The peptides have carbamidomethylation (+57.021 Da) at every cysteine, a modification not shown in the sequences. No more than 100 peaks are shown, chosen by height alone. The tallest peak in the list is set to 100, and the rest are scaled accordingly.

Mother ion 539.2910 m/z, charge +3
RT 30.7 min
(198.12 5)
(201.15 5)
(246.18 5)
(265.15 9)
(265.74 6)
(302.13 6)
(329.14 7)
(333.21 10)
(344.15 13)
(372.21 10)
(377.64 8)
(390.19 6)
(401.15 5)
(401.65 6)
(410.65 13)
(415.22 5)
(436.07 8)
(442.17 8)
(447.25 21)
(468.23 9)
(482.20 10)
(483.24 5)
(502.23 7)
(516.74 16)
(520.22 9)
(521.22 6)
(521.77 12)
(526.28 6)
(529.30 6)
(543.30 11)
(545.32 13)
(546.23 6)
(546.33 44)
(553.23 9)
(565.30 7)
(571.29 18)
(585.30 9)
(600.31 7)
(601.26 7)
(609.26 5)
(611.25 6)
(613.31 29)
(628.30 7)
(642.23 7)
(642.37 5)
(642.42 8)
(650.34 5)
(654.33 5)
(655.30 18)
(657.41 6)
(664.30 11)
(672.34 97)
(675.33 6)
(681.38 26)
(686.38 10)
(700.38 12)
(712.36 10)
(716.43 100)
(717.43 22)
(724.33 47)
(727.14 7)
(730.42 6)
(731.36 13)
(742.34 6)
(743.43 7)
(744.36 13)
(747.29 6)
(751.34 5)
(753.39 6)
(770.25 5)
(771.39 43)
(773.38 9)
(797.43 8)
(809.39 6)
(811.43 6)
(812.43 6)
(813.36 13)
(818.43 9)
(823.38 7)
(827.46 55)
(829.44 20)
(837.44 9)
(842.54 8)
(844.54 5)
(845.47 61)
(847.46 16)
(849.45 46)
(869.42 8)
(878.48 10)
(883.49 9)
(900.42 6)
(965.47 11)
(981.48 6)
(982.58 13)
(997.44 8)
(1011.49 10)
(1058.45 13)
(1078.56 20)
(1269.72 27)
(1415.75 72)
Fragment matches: {"265.15": "y5-17^2+", "333.21": "y3", "447.25": "y4", "529.30": "y5-17", "546.33": "y5", "654.33": "b6-18", "672.34": "b6", "716.43": "y7", "717.43": "y7 isotope", "753.39": "b7-18", "827.46": "y8-18", "845.47": "y8", "1415.75": "y13"}
Interpretation: SIKPMDVEGIVNSVK
Confidence in the match: high
PTMs: none; Formula: C70H122N18O23S; Explained intensity: 36%; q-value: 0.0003; Organism: Periconia digitata; Measured neutral mass: 1614.851 Da

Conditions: Sample origin: Periconia digitata. Proteomic data were generated to support genome annotation of the fungus Periconia digitata, grown in several liquid media. Mycelium proteins were extracted sequentially with different buffers and analysed by LC-MS/MS. Recorded for this sample: strain: Y3 (CNCM I-4278); material: mycelium. Cleaved with trypsin. MS/MS acquired on timsTOF Pro.